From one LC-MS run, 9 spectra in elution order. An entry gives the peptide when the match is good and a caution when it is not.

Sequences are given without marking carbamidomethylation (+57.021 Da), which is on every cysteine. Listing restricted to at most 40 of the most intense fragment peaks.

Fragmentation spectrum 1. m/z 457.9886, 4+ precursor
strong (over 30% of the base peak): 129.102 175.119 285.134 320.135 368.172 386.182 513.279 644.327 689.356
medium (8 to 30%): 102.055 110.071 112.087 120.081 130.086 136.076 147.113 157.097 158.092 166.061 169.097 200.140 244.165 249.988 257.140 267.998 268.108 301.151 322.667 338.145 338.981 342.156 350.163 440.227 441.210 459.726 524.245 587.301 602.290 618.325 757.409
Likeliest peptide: RLQDIGVENTED[Methyl]NRR [less likely]; alternatively RLQDIGVENTE[Methyl]DNRR [less likely]; alternatively RLQDIGVENTEDNR[Methyl]R [less likely]
Ions assigned under the best match: 175.119 = y1; 459.726 = y7(2+); 524.245 = y8(2+); 602.290 = y10(2+); 513.279 = b4; 257.140 = b4(2+); 158.092 = y1-NH3; 102.055 = E immonium; 112.087 = R-NH3 immonium

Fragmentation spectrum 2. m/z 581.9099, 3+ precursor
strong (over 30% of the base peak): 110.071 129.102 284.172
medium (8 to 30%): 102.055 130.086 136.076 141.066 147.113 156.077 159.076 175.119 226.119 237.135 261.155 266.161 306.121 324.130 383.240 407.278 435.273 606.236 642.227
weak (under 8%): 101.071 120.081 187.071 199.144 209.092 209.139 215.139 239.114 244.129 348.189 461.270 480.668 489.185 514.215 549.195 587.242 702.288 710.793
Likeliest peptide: GEHTEAEGGVYDISNK plus a calcium ion in place of two protons (+37.947 Da), site not determined [about even]
Ions assigned: 147.113 = y1; 261.155 = y2; 348.189 = y3; 461.270 = y4; 710.793 = y13(2+); 187.071 = b2; 324.130 = b3; 642.227 = b12(2+); 129.102 = y1-H2O; 130.086 = y1-NH3; 244.129 = y2-NH3; 587.242 = y11-NH3(2+); 702.288 = y13-NH3(2+); 306.121 = b3-H2O; 159.076 = a2; 239.114 = internal HT; 102.055 = E immonium; 110.071 = H immonium; 136.076 = Y immonium

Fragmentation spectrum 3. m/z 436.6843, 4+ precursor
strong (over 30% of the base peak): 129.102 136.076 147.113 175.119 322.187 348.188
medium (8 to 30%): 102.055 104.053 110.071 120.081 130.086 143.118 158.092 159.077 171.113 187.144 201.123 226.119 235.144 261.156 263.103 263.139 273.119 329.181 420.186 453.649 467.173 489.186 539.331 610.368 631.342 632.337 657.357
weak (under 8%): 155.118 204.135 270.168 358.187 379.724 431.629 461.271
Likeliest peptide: GEHTEAEGGVYDISNK plus a calcium ion in place of two protons (+37.947 Da), site not determined [less likely]
Ions assigned: 147.113 = y1; 261.156 = y2; 348.188 = y3; 461.271 = y4; 453.649 = b9(2+); 129.102 = y1-H2O; 130.086 = y1-NH3; 159.077 = a2; 102.055 = E immonium; 110.071 = H immonium; 136.076 = Y immonium

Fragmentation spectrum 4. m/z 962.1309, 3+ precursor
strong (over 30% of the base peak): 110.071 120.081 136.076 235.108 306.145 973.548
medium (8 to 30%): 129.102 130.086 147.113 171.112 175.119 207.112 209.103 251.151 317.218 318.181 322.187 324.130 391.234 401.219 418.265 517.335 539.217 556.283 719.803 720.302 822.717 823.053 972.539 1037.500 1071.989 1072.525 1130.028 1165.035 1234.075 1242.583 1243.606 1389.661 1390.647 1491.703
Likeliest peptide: YAAIHADAPEFVDMSVEQEILVTGIK + a calcium ion in place of two protons (+37.947 Da) (site open) [about even]
Ions assigned: 147.113 = y1; 317.218 = y3; 418.265 = y4; 517.335 = y5; 1165.035 = y21(2+); 235.108 = b2; 306.145 = b3; 556.283 = b5; 539.217 = b10(2+); 719.803 = b13(2+); 1234.075 = b22(2+); 129.102 = y1-H2O; 130.086 = y1-NH3; 401.219 = b4-H2O; 207.112 = a2; 171.112 = internal GI; 209.103 = internal HA; 251.151 = internal IH; 322.187 = internal AIH; 324.130 = internal HAD; 110.071 = H immonium; 120.081 = F immonium; 136.076 = Y immonium; 720.302 = b13(2+)+i

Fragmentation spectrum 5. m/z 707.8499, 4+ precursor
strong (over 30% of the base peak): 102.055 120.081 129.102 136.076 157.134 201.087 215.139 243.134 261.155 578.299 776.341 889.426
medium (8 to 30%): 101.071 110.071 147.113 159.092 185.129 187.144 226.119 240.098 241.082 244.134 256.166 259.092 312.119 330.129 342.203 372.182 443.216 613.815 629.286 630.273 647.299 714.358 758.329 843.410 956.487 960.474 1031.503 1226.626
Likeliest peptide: unidentified

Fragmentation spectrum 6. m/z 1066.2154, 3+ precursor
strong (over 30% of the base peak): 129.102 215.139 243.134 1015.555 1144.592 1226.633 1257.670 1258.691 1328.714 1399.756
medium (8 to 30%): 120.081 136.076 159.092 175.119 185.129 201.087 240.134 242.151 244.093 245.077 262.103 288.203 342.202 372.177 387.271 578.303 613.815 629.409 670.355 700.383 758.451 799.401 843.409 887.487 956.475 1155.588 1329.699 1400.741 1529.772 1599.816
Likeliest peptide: LEAEKD[Methyl]E[Methyl]LQAALEEAEAALEQEENKVLR [less likely]; alternatively LEAE[Methyl]KD[Methyl]ELQAALEEAEAALEQEENKVLR [less likely]; alternatively LEAE[Methyl]KDE[Methyl]LQAALEEAEAALEQEENKVLR [less likely]; alternatively LEAEK[Methyl]D[Methyl]ELQAALEEAEAALEQEENKVLR [less likely]
Ions assigned under the best match: 175.119 = y1; 288.203 = y2; 387.271 = y3; 629.409 = y5; 758.451 = y6; 887.487 = y7; 1015.555 = y8; 1144.592 = y9; 1257.670 = y10; 1328.714 = y11; 1399.756 = y12; 700.383 = y12(2+); 1599.816 = y14; 243.134 = b2; 843.409 = b7; 1155.588 = b10; 578.303 = b10(2+); 1226.633 = b11; 613.815 = b11(2+); 670.355 = b12(2+); 799.401 = b14(2+); 215.139 = a2; 185.129 = internal AL; 201.087 = internal EA; 242.151 = internal LQ; 244.093 = internal EN; 372.177 = internal LEE

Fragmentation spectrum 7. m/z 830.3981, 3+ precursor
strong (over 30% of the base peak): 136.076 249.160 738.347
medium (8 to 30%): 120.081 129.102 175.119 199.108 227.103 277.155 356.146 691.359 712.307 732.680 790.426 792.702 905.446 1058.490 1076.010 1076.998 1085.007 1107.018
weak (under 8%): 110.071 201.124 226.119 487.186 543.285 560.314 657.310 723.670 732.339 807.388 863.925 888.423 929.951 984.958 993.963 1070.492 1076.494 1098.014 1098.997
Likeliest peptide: unknown

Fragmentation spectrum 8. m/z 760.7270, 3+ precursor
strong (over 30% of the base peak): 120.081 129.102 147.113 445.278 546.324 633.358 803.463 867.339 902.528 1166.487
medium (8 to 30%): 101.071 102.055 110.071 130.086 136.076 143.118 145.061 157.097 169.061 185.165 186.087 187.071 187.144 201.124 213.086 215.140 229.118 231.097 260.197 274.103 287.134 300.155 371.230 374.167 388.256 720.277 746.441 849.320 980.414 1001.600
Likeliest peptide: no peptide assigned

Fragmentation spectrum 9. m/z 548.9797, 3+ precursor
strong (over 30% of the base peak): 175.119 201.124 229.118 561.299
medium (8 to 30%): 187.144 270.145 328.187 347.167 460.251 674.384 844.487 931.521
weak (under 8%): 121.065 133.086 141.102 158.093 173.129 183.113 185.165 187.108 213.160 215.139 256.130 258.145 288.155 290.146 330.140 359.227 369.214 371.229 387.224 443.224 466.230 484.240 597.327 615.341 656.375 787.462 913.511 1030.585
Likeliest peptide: no peptide assigned

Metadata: The digest was prepared with trypsin. Instrument used: Q Exactive Plus. Fragmentation used: HCD.